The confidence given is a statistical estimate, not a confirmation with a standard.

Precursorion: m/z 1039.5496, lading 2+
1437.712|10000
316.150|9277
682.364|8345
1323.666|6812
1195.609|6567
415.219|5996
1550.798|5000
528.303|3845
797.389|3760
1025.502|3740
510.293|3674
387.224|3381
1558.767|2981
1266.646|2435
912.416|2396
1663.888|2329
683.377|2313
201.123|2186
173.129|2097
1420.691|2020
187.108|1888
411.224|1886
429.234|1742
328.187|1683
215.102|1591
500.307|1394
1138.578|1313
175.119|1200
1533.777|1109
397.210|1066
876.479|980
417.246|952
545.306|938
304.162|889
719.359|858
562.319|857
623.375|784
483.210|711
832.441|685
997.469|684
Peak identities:
ion	m/z
a(2)	173.129
y(1)	175.119
internal VD-CO	187.108
b(2)	201.123
internal VD	215.102
y(2)	304.162
b(3)	316.150
internal DVL	328.187
a(4)	387.224
b(4)-H2O	397.210
b(4)	415.219
y(3)	417.246
a(5)	500.307
b(5)-H2O	510.293
b(5)	528.303
y(4)	545.306
b(6)-H2O	623.375
y(5)	682.364
y(13)^2	719.359
y(6)	797.389
y(15)^2	832.441
y(7)	912.416
y(8)	1025.502
y(9)	1138.578
y(10)	1195.609
y(11)	1266.646
y(12)	1323.666
y(13)-NH3	1420.691
y(13)	1437.712
y(14)	1550.798
y(15)	1663.888
Leading candidate: TVDVLINGAGILDDHQIER, almost certain, 99%
Modified residues: none | Formula: C89H148N26O31 | Error: +2.1 ppm | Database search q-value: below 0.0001 | Measured neutral mass: 2077.085 Da

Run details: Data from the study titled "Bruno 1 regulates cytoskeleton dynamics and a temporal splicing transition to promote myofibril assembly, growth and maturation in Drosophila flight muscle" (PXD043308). The sample under study is from Drosophila melanogaster. Dissected flight muscle (30 flies per sample) processed with iST kit (trypsin); peptides separated on 25 cm C18 nanoLC column, 100 min gradient; Q Exactive HF, data-dependent top-10 acquisition, label-free. Sample conditions: material: flight muscle. Peptides were generated by digestion with trypsin. The peptide ions were fragmented by HCD; the mass spectrometer was Q Exactive HF.